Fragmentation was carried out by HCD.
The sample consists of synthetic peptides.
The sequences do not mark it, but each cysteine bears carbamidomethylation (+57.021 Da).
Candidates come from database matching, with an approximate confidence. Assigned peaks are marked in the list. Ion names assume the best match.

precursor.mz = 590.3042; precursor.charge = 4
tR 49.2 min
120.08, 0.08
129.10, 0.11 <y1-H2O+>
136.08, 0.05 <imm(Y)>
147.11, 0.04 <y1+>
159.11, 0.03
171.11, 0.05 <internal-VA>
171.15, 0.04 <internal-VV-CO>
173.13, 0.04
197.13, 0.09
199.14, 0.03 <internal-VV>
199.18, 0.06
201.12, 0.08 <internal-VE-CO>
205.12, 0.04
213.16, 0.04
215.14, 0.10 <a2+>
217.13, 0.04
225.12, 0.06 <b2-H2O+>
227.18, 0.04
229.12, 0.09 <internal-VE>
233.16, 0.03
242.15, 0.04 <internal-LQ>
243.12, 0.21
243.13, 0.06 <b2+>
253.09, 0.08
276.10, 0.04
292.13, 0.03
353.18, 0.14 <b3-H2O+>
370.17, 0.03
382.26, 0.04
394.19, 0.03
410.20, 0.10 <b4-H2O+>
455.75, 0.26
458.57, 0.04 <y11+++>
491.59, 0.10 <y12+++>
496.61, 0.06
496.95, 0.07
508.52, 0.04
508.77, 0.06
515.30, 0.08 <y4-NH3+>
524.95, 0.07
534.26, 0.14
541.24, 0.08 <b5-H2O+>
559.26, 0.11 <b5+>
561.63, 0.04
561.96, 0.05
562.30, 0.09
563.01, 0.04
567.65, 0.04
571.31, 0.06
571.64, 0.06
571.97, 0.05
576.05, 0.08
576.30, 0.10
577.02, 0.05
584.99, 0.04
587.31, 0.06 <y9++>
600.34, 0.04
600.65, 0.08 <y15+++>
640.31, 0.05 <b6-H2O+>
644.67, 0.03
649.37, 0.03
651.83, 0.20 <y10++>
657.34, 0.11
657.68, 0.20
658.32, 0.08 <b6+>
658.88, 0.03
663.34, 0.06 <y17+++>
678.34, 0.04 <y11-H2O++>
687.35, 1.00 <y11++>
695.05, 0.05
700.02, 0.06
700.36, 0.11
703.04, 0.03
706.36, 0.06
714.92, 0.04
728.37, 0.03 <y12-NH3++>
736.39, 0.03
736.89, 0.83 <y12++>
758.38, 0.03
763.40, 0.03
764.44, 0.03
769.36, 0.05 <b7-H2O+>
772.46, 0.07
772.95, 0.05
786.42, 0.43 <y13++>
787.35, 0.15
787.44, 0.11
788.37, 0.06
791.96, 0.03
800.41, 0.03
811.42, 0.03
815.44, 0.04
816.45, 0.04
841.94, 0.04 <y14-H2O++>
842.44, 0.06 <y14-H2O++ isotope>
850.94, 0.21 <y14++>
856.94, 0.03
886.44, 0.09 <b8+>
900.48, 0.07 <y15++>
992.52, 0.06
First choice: ELQGMVEVVAENYHNIWAKK (99%)
Mods: none | Formula: C106H164N28O31S | Theoretical neutral mass: 2357.1838 Da | Mass error: +1.6 ppm